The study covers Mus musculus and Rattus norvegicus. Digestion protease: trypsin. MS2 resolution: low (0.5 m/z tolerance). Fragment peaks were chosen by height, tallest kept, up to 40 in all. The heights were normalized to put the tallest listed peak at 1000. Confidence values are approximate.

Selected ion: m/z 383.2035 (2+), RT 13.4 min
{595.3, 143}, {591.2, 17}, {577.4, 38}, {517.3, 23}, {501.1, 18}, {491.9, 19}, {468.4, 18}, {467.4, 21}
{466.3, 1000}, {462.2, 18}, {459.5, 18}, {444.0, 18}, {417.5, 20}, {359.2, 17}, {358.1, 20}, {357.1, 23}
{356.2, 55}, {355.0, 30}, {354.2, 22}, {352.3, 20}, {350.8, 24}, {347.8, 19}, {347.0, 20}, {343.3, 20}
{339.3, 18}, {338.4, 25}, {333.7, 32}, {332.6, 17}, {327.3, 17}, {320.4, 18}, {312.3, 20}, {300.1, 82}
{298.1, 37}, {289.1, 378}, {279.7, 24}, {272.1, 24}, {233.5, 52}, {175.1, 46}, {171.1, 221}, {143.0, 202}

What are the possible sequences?
GLEPGHR
ID confidence: very strong

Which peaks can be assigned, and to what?
466.3 y4
289.1 y5-H2O²⁺
171.1 b2
143.0 a2
595.3 y5
300.1 b3
175.1 y1
577.4 y5-H2O
298.1 y5²⁺
272.1 a3
467.4 y4 M+1
312.3 y2